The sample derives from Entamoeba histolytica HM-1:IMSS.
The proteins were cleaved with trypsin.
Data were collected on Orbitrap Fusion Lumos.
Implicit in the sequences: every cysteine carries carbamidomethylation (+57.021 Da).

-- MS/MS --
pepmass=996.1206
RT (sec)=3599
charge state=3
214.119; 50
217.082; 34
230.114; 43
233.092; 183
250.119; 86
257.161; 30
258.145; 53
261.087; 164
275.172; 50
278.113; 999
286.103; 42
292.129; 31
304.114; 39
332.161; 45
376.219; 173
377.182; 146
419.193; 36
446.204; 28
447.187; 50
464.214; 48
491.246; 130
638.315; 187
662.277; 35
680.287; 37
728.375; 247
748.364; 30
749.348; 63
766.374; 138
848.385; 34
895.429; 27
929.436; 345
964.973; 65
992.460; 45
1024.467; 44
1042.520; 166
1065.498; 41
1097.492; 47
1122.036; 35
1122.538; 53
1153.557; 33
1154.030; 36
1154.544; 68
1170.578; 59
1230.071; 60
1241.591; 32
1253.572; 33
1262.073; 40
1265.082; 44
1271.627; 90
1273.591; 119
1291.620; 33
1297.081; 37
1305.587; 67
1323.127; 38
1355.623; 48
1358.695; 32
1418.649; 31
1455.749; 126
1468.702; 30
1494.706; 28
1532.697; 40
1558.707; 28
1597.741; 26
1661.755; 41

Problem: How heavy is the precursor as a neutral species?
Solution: 2985.340 Da, from (m/z − 1.00728) × 3.

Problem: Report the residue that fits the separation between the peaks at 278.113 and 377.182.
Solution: Subtraction gives 99.069, which matches the residue mass of valine (V) (99.068).

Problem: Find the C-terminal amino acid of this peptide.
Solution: Lysine (K)

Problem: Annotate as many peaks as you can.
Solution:
* 275.172 = y2 +QK
* 376.219 = y3 +T
* 491.246 = y4 +D
* 638.315 = y5 +F
* 766.374 = y6 +Q
* 929.436 = y7 +Y
* 1042.520 = y8 +I
* 1170.578 = y9 +Q
* 1271.627 = y10 +T
* 1532.697 = y12 +NM(ox)
* 1661.755 = y13 +E
* 895.429 = y14++ +K
* 1097.492 = y17++ +EQM(ox)
* 1154.030 = y18++ +I
* 1262.073 = y20++ +SE
* 1305.587 = y21++ +S
* 278.113 = b2 +YN
* 377.182 = b3 +V
* 464.214 = b4 +S
* 680.287 = b6 +SE
* 257.161 = y2-H2O
* 258.145 = y2-NH3
* 748.364 = y6-H2O
* 749.348 = y6-NH3
* 1153.557 = y9-NH3
* 1468.702 = y12-CH4SO
* 1597.741 = y13-CH4SO
* 1024.467 = y16-NH3++
* 1065.498 = y17-CH4SO++
* 1122.036 = y18-CH4SO++
* 1230.071 = y20-CH4SO++
* 1273.591 = y21-CH4SO++
* 261.087 = b2-NH3
* 446.204 = b4-H2O
* 447.187 = b4-NH3
* 662.277 = b6-H2O
* 250.119 = a2
* 214.119 = int NV
* 217.082 = int SE
* 230.114 = int TQ
* 286.103 = int SSE-H2O
* 292.129 = int YQ
* 304.114 = int SSE
* 1122.538 = y18-CH4SO++ isotope

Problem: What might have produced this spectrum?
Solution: YNVSSEIEQM(ox)KENM(ox)TQIYQFDTQK (confidence 99%)

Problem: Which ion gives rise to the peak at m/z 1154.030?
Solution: The signal at m/z 1154.030 corresponds to y18++, namely the last 18 residues (IEQMKENMTQIYQFDTQK), charge 2+.

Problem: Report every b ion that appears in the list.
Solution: b2, b3, b4 and b6.

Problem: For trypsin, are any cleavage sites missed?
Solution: Total missed: 1 (after K11).

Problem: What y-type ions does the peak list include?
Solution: y2, y3, y4, y5, y6, y7, y8, y9, y10, y12, y13, y14, y17, y18, y20 and y21.